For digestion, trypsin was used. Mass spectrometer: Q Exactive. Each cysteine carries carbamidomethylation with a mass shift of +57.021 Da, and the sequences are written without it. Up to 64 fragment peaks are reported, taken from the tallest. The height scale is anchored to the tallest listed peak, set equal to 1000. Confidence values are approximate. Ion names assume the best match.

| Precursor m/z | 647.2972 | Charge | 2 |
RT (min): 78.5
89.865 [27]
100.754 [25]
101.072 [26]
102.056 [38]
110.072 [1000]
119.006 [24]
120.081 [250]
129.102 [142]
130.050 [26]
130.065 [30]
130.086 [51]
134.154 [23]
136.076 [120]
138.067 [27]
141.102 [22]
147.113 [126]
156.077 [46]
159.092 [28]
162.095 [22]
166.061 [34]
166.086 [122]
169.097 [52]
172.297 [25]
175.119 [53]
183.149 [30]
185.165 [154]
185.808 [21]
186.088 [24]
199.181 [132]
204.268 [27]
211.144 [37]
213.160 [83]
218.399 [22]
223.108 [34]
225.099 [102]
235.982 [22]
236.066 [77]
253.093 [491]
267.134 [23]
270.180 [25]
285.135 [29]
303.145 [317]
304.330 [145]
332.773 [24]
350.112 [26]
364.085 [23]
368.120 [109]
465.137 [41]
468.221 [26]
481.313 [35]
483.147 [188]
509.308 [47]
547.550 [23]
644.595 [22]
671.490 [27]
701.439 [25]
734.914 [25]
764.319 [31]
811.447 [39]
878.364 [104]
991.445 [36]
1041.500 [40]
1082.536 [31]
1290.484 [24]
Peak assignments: 110.07 -> imm. H, 253.09 -> b2, 303.15 -> y2, 120.08 -> imm. F, 483.15 -> b4, 166.09 -> y1, 368.12 -> b3, 878.36 -> b8, 225.10 -> a2, 509.31 -> internal PLANI, 465.14 -> b4-H2O, 1041.50 -> y9, 811.45 -> y7, 211.14 -> internal PL, 991.45 -> b9, 764.32 -> b7, 183.15 -> internal PL-CO, 285.14 -> y2-H2O, 350.11 -> b3-H2O, 186.09 -> internal AN
Leading candidate: DHDDPLANIHF - 99%
PTMs: none; Bond coverage: 7 of 10; Cleavage: one end was not made by the enzyme; Residues whose order the peaks leave open: D1-H2, P5-A7